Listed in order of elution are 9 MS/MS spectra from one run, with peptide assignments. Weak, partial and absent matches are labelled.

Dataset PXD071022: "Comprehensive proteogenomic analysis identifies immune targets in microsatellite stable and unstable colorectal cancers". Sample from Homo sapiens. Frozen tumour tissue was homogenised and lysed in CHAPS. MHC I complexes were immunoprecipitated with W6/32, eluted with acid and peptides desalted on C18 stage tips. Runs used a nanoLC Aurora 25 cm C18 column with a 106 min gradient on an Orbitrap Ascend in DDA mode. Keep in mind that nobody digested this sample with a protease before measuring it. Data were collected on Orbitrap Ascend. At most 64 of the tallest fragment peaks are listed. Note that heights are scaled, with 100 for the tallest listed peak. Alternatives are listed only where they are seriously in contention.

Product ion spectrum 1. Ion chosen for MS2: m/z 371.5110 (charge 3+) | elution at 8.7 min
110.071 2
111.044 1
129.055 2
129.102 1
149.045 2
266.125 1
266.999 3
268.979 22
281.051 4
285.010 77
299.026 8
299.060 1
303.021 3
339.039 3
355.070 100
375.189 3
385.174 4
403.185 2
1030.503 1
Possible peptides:
  HQHLSKESM[Oxidation] (90%)
PTMs: oxidation on M9; Explained intensity: 5%; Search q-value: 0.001
Peak labels: 266.125 = b2 | 403.185 = b3 | 385.174 = b3-H2O | 375.189 = a3 | 110.071 = H immonium

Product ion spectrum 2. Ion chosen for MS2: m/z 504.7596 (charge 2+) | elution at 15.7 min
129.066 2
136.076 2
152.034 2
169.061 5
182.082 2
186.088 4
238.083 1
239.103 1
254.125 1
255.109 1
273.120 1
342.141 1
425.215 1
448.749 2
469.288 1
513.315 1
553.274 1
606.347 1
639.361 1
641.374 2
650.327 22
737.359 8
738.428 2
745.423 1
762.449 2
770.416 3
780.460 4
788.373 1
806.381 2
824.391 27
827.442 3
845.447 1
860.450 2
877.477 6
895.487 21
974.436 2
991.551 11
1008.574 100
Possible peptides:
  RKVEQEGY (90%)
PTMs: none; Explained intensity: 5%; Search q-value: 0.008
Peak labels: 182.082 = y1 | 239.103 = y2 | 513.315 = b4 | 641.374 = b5 | 770.416 = b6 | 827.442 = b7 | 136.076 = Y immonium
Likely also present: GQSSPQRSY (2+, m/z 505.24): 186.088 = b2 | 273.120 = b3 | 425.215 = y3 | 553.274 = y4 | 650.327 = y5 | 737.359 = y6 | 824.391 = y7

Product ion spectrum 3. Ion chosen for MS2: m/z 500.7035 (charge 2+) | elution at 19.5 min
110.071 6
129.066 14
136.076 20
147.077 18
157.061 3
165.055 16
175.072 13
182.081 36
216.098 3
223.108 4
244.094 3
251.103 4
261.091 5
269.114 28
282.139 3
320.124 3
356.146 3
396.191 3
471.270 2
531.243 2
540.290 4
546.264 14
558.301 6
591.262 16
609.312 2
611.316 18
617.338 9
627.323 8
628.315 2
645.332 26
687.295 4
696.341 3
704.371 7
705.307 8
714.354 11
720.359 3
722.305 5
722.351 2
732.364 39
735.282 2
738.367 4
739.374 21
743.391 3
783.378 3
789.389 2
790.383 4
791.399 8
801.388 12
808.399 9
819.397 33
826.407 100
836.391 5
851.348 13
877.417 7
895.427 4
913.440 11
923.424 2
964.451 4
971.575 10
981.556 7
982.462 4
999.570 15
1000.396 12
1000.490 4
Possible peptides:
  HQTSHMEM (70%)
  SSSHEGFSY (5%)
  something else (25%)
Another sequence also explains some of the peaks.
Peak labels for the first candidate: 735.282 = y6 | 591.262 = b5 | 722.305 = b6 | 851.348 = b7 | 261.091 = y2-H2O | 1000.396 = precursor | 110.071 = H immonium
Likely also present: SSSQRVSSY (2+, m/z 500.74): 175.072 = b2 | 182.081 = y1 | 269.114 = y2 | 356.146 = y3 | 546.264 = b5 | 611.316 = y5 | 645.332 = b6 | 732.364 = b7 | 739.374 = y6 | 819.397 = b8 | 826.407 = y7 | 913.440 = y8

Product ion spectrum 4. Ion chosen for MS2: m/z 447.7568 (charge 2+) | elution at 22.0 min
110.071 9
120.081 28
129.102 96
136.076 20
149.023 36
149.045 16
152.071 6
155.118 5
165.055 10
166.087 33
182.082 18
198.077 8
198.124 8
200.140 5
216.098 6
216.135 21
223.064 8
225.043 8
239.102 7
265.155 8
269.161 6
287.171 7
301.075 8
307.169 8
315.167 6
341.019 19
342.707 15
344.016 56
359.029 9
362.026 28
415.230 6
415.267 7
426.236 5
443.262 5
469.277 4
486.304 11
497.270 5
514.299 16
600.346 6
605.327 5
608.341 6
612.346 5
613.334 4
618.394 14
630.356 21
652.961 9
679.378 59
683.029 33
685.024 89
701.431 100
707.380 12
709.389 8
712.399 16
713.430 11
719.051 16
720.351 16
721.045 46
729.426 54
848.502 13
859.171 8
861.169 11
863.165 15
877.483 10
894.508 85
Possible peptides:
  SKAKSQVF (98%)
PTMs: none; Explained intensity: 39%; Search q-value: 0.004
Peak labels: 166.087 = y1 | 265.155 = y2 | 608.341 = y5 | 679.378 = y6 | 216.135 = b2 | 287.171 = b3 | 415.267 = b4 | 630.356 = b6 | 729.426 = b7 | 198.124 = b2-H2O | 269.161 = b3-H2O | 612.346 = b6-H2O | 613.334 = b6-NH3 | 307.169 = b6-NH3++ | 712.399 = b7-NH3 | 701.431 = a7 | 894.508 = precursor | 315.167 = SQV internal | 415.230 = AKSQ internal | 443.262 = KSQV internal | 120.081 = F immonium

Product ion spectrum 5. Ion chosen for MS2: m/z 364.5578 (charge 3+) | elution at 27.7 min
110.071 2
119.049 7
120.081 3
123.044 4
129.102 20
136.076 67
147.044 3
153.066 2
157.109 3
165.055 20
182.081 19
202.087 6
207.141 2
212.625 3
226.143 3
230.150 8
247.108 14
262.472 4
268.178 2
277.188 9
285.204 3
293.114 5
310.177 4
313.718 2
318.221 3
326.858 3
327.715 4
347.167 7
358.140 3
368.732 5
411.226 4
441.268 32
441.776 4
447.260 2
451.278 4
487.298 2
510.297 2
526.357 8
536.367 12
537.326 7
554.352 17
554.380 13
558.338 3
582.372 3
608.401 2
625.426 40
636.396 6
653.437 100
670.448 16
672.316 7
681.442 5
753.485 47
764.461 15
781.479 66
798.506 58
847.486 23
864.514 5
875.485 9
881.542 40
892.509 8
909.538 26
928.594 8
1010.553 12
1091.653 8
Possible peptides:
  RKPSIVTKY (90%)
PTMs: none; Explained intensity: 16%; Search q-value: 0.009
Peak labels: 182.081 = y1 | 310.177 = y2 | 411.226 = y3 | 510.297 = y4 | 285.204 = b2 | 582.372 = b5 | 681.442 = b6 | 268.178 = b2-NH3 | 451.278 = b4-H2O | 226.143 = b4-H2O++ | 554.380 = a5 | 1091.653 = precursor | 136.076 = Y immonium
Likely also present: RQRIVQQY (3+, m/z 364.21): 441.268 = b3 | 554.352 = b4 | 781.479 = b6 | 909.538 = b7

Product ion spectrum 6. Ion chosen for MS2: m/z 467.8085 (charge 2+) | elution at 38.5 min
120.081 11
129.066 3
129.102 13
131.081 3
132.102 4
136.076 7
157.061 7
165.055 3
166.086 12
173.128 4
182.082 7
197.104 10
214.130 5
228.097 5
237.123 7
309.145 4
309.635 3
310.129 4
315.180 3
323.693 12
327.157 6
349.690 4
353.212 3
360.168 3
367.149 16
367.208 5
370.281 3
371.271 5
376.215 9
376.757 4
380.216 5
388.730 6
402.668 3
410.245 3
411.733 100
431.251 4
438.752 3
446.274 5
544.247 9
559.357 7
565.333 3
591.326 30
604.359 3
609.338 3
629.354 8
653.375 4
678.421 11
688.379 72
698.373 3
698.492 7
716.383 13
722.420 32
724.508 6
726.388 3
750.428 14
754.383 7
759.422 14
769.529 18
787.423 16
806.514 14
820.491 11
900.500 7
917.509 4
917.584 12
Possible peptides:
  KKLKSIAF (90%)
PTMs: none; Explained intensity: 14%; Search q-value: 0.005
Peak labels: 166.086 = y1 | 237.123 = y2 | 565.333 = y5 | 678.421 = y6 | 806.514 = y7 | 370.281 = b3 | 698.492 = b6 | 769.529 = b7 | 376.757 = b7-NH3++ | 120.081 = F immonium

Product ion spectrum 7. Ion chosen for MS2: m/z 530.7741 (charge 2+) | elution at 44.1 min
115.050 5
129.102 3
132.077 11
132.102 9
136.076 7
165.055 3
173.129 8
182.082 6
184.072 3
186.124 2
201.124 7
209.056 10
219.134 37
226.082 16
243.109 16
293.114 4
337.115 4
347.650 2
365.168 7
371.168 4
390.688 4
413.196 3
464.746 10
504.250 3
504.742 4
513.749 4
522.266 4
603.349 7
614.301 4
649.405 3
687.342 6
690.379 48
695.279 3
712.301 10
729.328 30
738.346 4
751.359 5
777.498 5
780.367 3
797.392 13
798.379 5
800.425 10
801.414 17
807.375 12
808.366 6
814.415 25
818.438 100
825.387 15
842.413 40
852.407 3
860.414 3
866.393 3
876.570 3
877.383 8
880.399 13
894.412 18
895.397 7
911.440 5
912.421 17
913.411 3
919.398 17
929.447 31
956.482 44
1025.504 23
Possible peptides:
  NQQSRDLSL (99%)
PTMs: none; Explained intensity: 61%; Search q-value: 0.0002
Peak labels: 132.102 = y1 | 219.134 = y2 | 603.349 = y5 | 690.379 = y6 | 818.438 = y7 | 243.109 = b2 | 371.168 = b3 | 614.301 = b5 | 729.328 = b6 | 365.168 = b6++ | 842.413 = b7 | 929.447 = b8 | 201.124 = y2-H2O | 800.425 = y7-H2O | 801.414 = y7-NH3 | 464.746 = y8-H2O++ | 226.082 = b2-NH3 | 712.301 = b6-NH3 | 825.387 = b7-NH3 | 413.196 = b7-NH3++ | 911.440 = b8-H2O | 912.421 = b8-NH3 | 814.415 = a7

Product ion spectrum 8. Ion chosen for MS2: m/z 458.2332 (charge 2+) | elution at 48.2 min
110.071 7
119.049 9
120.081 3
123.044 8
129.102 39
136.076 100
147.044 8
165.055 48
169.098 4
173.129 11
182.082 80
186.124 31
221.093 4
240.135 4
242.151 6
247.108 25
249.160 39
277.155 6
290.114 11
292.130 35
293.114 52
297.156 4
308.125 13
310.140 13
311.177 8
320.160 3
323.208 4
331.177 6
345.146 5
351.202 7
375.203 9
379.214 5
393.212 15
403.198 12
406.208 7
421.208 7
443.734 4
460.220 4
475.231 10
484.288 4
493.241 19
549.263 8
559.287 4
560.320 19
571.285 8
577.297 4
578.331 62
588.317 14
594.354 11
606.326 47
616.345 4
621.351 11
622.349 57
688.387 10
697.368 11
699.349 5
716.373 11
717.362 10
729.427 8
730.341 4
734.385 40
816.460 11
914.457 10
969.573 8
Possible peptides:
  GKYGSIQY (99%)
PTMs: none; Explained intensity: 56%; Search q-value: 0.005
Peak labels: 182.082 = y1 | 310.140 = y2 | 730.341 = y6 | 186.124 = b2 | 406.208 = b4 | 493.241 = b5 | 606.326 = b6 | 734.385 = b7 | 292.130 = y2-H2O | 293.114 = y2-NH3 | 549.263 = y5-H2O | 421.208 = y7-NH3++ | 169.098 = b2-NH3 | 331.177 = b3-H2O | 475.231 = b5-H2O | 588.317 = b6-H2O | 716.373 = b7-H2O | 717.362 = b7-NH3 | 578.331 = a6 | 221.093 = YG internal | 242.151 = IQ internal | 290.114 = YGS-H2O internal | 308.125 = YGS internal | 136.076 = Y immonium

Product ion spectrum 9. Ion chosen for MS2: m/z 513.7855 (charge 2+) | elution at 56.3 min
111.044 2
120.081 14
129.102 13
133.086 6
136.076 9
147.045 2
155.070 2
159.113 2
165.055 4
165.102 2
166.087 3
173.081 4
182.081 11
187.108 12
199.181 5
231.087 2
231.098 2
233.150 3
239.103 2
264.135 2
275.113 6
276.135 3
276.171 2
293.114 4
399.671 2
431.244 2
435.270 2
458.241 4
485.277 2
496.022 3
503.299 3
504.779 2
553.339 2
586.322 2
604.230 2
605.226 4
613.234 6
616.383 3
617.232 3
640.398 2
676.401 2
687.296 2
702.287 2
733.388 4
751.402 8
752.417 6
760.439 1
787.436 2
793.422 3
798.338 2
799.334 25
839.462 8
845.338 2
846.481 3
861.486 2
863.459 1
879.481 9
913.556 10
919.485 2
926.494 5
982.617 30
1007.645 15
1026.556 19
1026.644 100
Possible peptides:
  FKEGKGLTF (90%)
PTMs: none; Explained intensity: 9%; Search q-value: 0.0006
Peak labels: 166.087 = y1 | 751.402 = y7 | 276.171 = b2 | 760.439 = b7 | 861.486 = b8 | 431.244 = b8++ | 733.388 = y7-H2O | 504.779 = precursor-H2O++ | 120.081 = F immonium